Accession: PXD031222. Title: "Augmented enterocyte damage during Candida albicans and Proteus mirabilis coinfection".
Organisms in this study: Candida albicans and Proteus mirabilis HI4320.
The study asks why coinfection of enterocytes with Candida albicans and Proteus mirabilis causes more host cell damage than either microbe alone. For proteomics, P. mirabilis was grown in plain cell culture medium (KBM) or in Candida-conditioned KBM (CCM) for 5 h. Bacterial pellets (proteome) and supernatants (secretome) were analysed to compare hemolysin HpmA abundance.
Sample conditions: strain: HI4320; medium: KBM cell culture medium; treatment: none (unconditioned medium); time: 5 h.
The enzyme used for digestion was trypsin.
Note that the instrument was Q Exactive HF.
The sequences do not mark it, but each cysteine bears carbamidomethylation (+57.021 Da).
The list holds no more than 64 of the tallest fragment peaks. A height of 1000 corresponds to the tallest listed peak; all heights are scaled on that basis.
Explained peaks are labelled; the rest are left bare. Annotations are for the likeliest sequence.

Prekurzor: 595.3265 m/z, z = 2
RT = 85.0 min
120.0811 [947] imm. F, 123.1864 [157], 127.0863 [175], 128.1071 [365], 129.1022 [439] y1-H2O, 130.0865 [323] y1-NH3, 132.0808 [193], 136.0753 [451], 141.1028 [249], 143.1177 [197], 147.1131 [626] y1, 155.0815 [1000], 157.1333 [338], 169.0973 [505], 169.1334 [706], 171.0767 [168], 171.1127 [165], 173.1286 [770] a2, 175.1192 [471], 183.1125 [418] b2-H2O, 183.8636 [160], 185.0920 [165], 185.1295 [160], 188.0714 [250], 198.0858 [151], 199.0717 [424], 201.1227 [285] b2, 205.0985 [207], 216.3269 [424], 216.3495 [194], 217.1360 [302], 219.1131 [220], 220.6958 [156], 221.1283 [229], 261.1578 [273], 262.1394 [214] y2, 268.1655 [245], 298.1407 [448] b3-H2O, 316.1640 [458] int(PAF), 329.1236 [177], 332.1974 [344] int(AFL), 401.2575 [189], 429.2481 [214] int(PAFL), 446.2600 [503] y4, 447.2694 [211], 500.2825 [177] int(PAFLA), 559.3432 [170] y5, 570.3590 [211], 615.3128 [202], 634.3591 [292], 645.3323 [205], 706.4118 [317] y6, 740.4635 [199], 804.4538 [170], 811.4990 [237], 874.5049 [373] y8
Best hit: VTDPAFLALDK
Probability correct: 99%
Modified residues: none
Chemical formula: C55H88N12O17
Theoretical neutral mass: 1188.6390 Da
Precursor error: -0.5 ppm
Matched intensity: 39%
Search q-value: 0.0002
Protein: Hydrolase (PMI2776, B4EYU0)
Protein positions: 37-47
Protein's organism: Proteus mirabilis
Residues the ladder does not order: V1-T2, P4-A5, A8-L9